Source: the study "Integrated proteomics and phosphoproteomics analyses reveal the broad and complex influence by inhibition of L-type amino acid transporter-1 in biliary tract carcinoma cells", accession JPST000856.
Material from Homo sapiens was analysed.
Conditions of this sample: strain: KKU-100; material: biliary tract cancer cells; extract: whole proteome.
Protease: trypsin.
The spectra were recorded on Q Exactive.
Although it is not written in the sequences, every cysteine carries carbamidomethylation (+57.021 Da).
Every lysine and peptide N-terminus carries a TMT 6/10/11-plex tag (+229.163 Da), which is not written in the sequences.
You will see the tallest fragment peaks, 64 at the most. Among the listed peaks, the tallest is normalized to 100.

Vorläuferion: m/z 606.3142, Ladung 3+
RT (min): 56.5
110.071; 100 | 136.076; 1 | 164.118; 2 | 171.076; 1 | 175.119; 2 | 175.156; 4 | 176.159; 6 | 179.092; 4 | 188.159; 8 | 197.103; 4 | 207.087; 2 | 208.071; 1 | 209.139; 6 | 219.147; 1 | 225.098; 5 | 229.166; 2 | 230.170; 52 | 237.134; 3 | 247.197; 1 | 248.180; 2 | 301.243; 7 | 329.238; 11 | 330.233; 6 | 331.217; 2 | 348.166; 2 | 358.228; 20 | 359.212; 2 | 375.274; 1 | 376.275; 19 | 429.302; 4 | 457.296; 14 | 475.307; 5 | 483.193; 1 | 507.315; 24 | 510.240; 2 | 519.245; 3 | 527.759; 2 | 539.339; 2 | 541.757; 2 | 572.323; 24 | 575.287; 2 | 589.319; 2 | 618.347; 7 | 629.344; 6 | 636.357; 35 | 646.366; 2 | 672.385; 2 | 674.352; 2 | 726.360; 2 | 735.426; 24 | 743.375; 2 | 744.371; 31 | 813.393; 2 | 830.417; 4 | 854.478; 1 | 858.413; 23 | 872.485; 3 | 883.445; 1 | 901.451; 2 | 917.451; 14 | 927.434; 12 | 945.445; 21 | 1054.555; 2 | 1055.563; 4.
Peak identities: 110.071: imm(H), 197.103: int SH-CO, 207.087: int SH-H2O, 209.139: int HV-CO, 225.098: int SH, 230.170: tag ion, 237.134: int HV, 330.233: a1, 358.228: b1, 359.212: y4-H2O++, 376.275: y1, 429.302: a2, 457.296: b2, 507.315: y2, 541.757: b8++, 572.323: b3, 618.347: y3-H2O, 629.344: b4, 636.357: y3, 726.360: b5-H2O, 735.426: y4, 744.371: b5, 830.417: a6, 854.478: y5-H2O, 858.413: b6, 872.485: y5, 917.451: a7, 927.434: b7-H2O, 945.445: b7
Best hit: QVDGDNSHVEMK
Confidence: near certain, 99%
Modified residues: only the fixed ones; Chemical formula: C70[13C]8H127N19[15N]2O26S; Mass error: +0.9 ppm; Bonds covered: 11 of 11; Neutral mass: 1815.921 Da